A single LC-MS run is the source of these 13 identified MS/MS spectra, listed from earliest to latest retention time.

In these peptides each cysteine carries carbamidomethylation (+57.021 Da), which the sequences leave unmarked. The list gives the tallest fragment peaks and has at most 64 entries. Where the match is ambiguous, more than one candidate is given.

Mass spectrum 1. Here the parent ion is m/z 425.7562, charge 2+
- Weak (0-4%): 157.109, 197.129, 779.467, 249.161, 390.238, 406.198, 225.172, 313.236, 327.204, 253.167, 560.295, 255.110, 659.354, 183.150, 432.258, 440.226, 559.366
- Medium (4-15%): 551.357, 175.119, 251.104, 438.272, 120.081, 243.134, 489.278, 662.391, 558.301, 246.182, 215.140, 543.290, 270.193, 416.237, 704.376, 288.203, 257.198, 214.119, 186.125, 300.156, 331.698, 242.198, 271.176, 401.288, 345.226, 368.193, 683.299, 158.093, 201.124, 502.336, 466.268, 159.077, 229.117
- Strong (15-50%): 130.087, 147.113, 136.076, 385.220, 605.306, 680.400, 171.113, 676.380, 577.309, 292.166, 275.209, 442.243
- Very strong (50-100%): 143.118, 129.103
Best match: AVELYKK (confidence 0.99)
PTMs: none
Intensity explained: 59%
Measured neutral mass: 849.498 Da
Annotation: 129.10 y1-H2O; 130.09 y1-NH3; 136.08 immonium Y; 143.12 a2; 147.11 y1; 171.11 b2; 201.12 int VE-CO; 215.14 int EL-CO; 229.12 int VE; 243.13 int EL; 257.20 y2-H2O; 275.21 y2; 292.17 int YK; 300.16 b3; 331.70 y5-H2O++; 390.24 y6++; 406.20 int ELY; 438.27 y3; 551.36 y4; 662.39 y5-H2O; 680.40 y5; 779.47 y6

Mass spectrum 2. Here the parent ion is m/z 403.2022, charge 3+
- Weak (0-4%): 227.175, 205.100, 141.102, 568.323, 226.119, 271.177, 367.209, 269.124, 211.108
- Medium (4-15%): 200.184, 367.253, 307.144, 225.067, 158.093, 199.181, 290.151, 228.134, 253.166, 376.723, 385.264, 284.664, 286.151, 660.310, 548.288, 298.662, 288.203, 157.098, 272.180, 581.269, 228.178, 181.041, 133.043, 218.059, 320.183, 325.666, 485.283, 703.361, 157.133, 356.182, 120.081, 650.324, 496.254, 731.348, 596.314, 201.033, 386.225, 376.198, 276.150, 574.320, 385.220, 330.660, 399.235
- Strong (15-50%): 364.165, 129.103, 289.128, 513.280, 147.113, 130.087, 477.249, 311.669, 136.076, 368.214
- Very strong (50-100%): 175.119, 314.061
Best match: LRENM(+15.99)AIGCK (confidence 0.99)
PTMs: oxidation on M5
Intensity explained: 33%
Measured neutral mass: 1206.585 Da
Annotation: 129.10 y1-H2O; 130.09 y1-NH3; 133.04 immonium C(cam); 147.11 y1; 253.17 b2-NH3; 307.14 y2; 330.66 b5++; 364.17 y3; 399.24 b3; 477.25 y4; 485.28 a4; 496.25 b4-NH3; 513.28 b4; 548.29 y5; 596.31 b5-CH4SO; 660.31 b5; 703.36 a6; 731.35 b6

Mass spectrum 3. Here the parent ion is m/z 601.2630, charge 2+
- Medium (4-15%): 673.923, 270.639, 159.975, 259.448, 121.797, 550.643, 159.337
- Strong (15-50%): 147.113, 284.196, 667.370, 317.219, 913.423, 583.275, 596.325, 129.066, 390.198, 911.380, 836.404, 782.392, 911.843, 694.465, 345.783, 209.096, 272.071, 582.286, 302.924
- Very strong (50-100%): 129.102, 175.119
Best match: QCMDAGNLHR (confidence 0.99)
PTMs: only the fixed ones
Intensity explained: 25%
Measured neutral mass: 1200.511 Da
Annotation: 175.12 y1; 272.07 b2-NH3; 596.33 y5; 667.37 y6; 782.39 y7; 913.42 y8

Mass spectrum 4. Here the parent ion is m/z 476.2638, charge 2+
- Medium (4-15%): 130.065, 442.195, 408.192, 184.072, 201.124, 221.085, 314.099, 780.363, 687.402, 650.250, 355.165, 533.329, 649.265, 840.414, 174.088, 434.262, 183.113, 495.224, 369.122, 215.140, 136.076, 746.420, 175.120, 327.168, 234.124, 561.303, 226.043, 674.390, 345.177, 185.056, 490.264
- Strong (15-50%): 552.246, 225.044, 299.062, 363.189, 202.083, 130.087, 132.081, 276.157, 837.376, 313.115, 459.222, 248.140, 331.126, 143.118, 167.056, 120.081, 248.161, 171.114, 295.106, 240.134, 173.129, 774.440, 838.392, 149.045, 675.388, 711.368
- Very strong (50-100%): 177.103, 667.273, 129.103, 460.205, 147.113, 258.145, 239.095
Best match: LSAM(+15.99)VSVTK (confidence 0.90)
PTMs: oxidation on M4
Intensity explained: 19%
Measured neutral mass: 950.513 Da
Annotation: 129.10 y1-H2O; 130.09 y1-NH3; 147.11 y1; 173.13 a2; 183.11 b2-H2O; 201.12 b2; 248.16 y2; 434.26 y4; 533.33 y5; 687.40 y7-CH4SO; 774.44 y8-CH4SO

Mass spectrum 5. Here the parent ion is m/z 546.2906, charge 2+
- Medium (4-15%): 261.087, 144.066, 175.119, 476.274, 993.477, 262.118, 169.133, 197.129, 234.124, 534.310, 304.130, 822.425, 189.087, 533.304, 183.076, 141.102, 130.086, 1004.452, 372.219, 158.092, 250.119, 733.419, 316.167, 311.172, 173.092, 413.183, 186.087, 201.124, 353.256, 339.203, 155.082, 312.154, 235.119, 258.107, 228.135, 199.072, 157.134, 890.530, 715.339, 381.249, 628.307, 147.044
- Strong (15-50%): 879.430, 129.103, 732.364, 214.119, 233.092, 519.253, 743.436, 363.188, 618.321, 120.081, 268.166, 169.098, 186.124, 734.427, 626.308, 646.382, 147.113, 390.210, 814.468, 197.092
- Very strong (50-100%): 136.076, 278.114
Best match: YNAPVAISEK (confidence 0.99)
PTMs: none
Intensity explained: 38%
Measured neutral mass: 1090.567 Da
Annotation: 129.10 y1-H2O; 130.09 y1-NH3; 136.08 immonium Y; 147.11 y1; 250.12 a2; 261.09 b2-NH3; 268.17 int APV; 278.11 b2; 339.20 int APVA; 363.19 y3; 372.22 y7++; 381.25 int PVAI; 476.27 y4; 646.38 y6; 743.44 y7; 814.47 y8

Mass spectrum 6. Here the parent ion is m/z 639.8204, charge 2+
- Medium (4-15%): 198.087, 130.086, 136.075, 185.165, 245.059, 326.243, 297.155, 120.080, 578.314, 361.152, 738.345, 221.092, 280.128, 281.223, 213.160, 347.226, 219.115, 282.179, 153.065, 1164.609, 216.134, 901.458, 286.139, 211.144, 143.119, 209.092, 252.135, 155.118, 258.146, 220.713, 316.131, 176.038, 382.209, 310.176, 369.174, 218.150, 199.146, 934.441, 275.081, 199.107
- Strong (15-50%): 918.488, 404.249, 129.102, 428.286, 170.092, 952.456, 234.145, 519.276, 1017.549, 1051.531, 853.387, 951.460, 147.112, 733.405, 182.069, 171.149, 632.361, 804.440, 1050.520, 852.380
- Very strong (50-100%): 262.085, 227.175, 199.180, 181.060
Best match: NM(+15.99)VNATIDGLSK (confidence 0.99)
PTMs: oxidation on M2
Intensity explained: 42%
Measured neutral mass: 1277.626 Da
Annotation: 129.10 y1-H2O; 130.09 y1-NH3; 147.11 y1; 198.09 b2-CH4SO; 216.13 y2-H2O; 234.15 y2; 245.06 b2-NH3; 258.15 int GLS; 262.09 b2; 286.14 int IDG; 297.16 b3-CH4SO; 347.23 y3; 361.15 b3; 404.25 y4; 519.28 y5; 632.36 y6; 733.41 y7; 804.44 y8; 901.46 y9-NH3; 918.49 y9; 1017.55 y10

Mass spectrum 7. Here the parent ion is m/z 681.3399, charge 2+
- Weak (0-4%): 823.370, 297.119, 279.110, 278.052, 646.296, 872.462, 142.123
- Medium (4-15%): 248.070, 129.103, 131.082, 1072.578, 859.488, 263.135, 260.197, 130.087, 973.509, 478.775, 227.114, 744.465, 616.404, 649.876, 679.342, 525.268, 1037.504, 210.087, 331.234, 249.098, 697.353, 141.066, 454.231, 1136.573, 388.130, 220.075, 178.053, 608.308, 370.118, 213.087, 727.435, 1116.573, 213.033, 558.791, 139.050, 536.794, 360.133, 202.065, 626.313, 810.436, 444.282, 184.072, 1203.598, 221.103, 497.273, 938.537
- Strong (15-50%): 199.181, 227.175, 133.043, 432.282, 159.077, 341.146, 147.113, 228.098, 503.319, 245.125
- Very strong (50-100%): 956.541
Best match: GTSCPDQLATALK (confidence 0.99)
PTMs: only the fixed ones
Intensity explained: 61%
Measured neutral mass: 1360.665 Da
Annotation: 129.10 y1-H2O; 130.09 y1-NH3; 131.08 a2; 133.04 immonium C(cam); 141.07 b2-H2O; 147.11 y1; 159.08 b2; 213.09 int PD; 220.08 int SC-CO; 228.10 b3-H2O; 248.07 int SC; 260.20 y2; 331.23 y3; 341.15 int PDQ; 388.13 b4-H2O; 432.28 y4; 454.23 int PDQL; 478.78 y9++; 503.32 y5; 525.27 int PDQLA; 558.79 y10++; 616.40 y6; 626.31 int PDQLAT; 727.44 y7-NH3; 744.47 y7; 859.49 y8; 938.54 y9-H2O; 956.54 y9; 1116.57 y10; 1203.60 y11

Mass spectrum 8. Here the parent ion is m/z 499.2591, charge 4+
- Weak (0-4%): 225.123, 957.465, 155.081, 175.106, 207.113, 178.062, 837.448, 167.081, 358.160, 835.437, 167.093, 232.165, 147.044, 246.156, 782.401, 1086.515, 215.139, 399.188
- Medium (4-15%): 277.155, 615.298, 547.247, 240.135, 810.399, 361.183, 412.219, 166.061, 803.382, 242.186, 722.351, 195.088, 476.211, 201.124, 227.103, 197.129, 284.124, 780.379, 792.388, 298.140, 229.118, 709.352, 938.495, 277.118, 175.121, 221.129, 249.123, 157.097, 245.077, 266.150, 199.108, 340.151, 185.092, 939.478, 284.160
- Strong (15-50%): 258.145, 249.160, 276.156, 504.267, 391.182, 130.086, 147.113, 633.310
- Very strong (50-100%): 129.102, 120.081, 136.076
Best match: YLKPGEKPEATFELDEK (confidence 0.90)
PTMs: none
Intensity explained: 77%
Measured neutral mass: 1993.007 Da
Annotation: 120.08 immonium F; 129.10 y1-H2O; 130.09 y1-NH3; 136.08 immonium Y; 147.11 y1; 155.08 int PG; 199.11 int PE-CO; 201.12 int LD-CO; 221.13 int TF-CO; 227.10 int PE; 229.12 int LD; 242.19 int LK; 245.08 int DE; 249.12 int TF; 249.16 a2; 258.15 y2-H2O; 276.16 y2; 277.12 int FE; 277.16 b2; 284.12 int PGE; 298.14 int PEA; 340.15 int ELD-H2O; 358.16 int ELD; 391.18 y3; 399.19 int PEAT; 412.22 int KPGE; 504.27 y4; 615.30 y5-H2O; 633.31 y5; 709.35 y12-H2O++; 780.38 y6

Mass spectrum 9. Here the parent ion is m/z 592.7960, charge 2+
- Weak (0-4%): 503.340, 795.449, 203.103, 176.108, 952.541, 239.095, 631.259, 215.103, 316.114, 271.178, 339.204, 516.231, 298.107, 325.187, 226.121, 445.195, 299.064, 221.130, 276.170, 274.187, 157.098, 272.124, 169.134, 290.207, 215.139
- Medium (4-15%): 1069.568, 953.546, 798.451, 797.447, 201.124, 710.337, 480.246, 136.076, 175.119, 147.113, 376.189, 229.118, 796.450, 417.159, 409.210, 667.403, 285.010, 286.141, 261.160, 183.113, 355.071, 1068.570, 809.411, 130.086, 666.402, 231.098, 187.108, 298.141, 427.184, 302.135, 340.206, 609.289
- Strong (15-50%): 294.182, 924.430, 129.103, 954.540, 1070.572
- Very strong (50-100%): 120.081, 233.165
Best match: FIDVTEADFK (confidence 0.99)
PTMs: none
Intensity explained: 62%
Measured neutral mass: 1183.577 Da
Annotation: 120.08 immonium F; 129.10 y1-H2O; 130.09 y1-NH3; 147.11 y1; 183.11 int VT-H2O; 187.11 int DV-CO; 201.12 int VT; 203.10 int TE-CO; 215.10 int DV; 229.12 int ID; 231.10 int TE; 233.17 a2; 261.16 b2; 276.17 y2-H2O; 294.18 y2; 302.14 int TEA; 316.11 int EAD; 376.19 b3; 409.21 y3; 417.16 int TEAD; 445.20 int DVTE; 480.25 y4; 609.29 y5; 710.34 y6; 809.41 y7; 924.43 y8

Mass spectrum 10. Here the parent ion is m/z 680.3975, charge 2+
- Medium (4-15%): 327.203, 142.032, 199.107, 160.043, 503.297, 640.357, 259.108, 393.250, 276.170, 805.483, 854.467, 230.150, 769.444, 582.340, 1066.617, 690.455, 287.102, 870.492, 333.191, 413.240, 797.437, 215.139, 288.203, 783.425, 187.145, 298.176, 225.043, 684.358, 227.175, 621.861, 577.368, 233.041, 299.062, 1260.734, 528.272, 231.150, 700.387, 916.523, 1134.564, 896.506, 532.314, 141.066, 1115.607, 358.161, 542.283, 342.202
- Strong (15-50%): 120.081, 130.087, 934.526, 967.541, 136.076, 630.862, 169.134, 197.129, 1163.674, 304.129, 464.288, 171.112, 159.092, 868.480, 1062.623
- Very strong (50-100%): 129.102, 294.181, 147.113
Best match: VPTKEDLIAVFK (confidence 0.99)
PTMs: none
Intensity explained: 71%
Measured neutral mass: 1358.780 Da
Annotation: 120.08 immonium F; 129.10 y1-H2O; 130.09 y1-NH3; 147.11 y1; 169.13 a2; 171.11 int AV; 197.13 b2; 199.11 int PT; 227.18 int LI; 230.15 int TK; 276.17 y2-H2O; 294.18 y2; 298.18 b3; 327.20 int PTK; 342.20 int DLI; 358.16 int EDL; 393.25 y3; 413.24 int DLIA; 464.29 y4; 577.37 y5; 582.34 y10++; 621.86 y11-H2O++; 630.86 y11++; 684.36 int PTKEDL; 690.46 y6; 783.43 b7; 805.48 y7; 896.51 b8; 916.52 y8-H2O; 934.53 y8; 967.54 b9; 1062.62 y9; 1066.62 b10; 1163.67 y10; 1260.73 y11

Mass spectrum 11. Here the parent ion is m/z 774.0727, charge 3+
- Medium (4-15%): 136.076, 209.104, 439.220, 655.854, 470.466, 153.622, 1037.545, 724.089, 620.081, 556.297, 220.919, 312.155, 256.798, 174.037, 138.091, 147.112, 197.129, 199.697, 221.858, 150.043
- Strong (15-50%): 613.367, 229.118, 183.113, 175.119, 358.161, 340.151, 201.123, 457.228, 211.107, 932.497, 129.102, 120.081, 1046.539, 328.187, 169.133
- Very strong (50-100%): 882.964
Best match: EVEVVPVEEPSIREDIPVER (confidence 0.90)
PTMs: none
Intensity explained: 69%
Measured neutral mass: 2319.196 Da
Annotation: 169.13 int VP-CO; 175.12 y1; 197.13 int VP; 201.12 a2; 211.11 b2-H2O; 229.12 b2; 328.19 int VEV; 340.15 b3-H2O; 358.16 b3; 439.22 b4-H2O; 457.23 b4; 556.30 b5; 613.37 y5; 655.85 y11++; 882.96 y15++; 932.50 y16++; 1037.55 y18-H2O++; 1046.54 y18++

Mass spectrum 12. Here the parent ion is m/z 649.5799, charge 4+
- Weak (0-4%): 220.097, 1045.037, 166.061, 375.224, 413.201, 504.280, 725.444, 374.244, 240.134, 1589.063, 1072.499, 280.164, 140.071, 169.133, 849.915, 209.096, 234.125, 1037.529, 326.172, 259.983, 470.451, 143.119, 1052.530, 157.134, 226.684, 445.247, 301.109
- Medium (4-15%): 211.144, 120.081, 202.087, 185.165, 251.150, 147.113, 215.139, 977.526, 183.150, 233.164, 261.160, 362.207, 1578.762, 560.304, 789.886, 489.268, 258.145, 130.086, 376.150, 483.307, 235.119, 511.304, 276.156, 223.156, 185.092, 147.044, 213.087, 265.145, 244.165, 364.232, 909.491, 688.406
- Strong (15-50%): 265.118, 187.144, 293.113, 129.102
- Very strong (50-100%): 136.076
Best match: YETIFILHPSLDEEGYKANVEK (confidence 0.90)
PTMs: none
Intensity explained: 72%
Measured neutral mass: 2594.290 Da
Annotation: 120.08 immonium F; 129.10 y1-H2O; 130.09 y1-NH3; 136.08 immonium Y; 147.11 y1; 185.09 int PS; 187.14 int TI-CO; 215.14 int TI; 223.16 int LH-CO; 233.16 int IF-CO; 235.12 int HP; 251.15 int LH; 258.15 y2-H2O; 261.16 int IF; 265.12 a2; 276.16 y2; 293.11 b2; 362.21 int TIF; 364.23 int ILH; 374.24 int IFI; 375.22 y3; 376.15 b3-H2O; 413.20 int PSLD; 489.27 y4; 511.30 int FILH; 560.30 y5; 688.41 y6; 789.89 y14++; 1037.53 y9; 1045.04 y18++; 1578.76 y14

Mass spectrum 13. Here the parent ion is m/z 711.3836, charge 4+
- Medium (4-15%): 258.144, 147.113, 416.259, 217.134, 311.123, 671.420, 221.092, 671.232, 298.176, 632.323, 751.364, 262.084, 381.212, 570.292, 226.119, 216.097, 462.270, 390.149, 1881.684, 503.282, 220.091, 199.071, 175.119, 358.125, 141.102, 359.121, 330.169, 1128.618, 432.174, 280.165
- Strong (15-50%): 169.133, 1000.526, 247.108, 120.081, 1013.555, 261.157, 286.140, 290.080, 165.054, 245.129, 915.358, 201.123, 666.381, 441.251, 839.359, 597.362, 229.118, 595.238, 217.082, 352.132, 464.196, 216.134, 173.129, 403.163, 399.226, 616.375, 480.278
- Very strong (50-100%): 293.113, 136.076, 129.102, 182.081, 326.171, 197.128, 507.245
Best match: VPTVTVSITDLVCELSKPATVEEINK (confidence 0.90)
PTMs: only the fixed ones
Intensity explained: 30%
Measured neutral mass: 2841.505 Da
Annotation: 129.10 y1-H2O; 147.11 y1; 169.13 a2; 197.13 b2; 261.16 y2; 280.17 b3-H2O; 298.18 b3; 330.17 int ITD; 399.23 int PTVT; 403.16 int CEL; 480.28 b5-H2O; 503.28 y4; 597.36 b6; 632.32 y5; 666.38 b7-H2O; 1000.53 y9; 1013.56 b10; 1128.62 y10

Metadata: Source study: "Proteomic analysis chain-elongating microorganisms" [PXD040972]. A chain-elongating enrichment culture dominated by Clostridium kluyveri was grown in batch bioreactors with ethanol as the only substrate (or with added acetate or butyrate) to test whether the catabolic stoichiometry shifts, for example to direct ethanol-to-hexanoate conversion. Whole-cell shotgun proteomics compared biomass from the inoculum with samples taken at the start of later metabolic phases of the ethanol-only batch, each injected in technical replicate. Sample conditions: organism: Clostridium kluyveri-dominated enrichment culture; material: cell pellet; medium: mineral medium. Protease used: trypsin. Mass spectrometer: Q Exactive. Fragmentation method: HCD.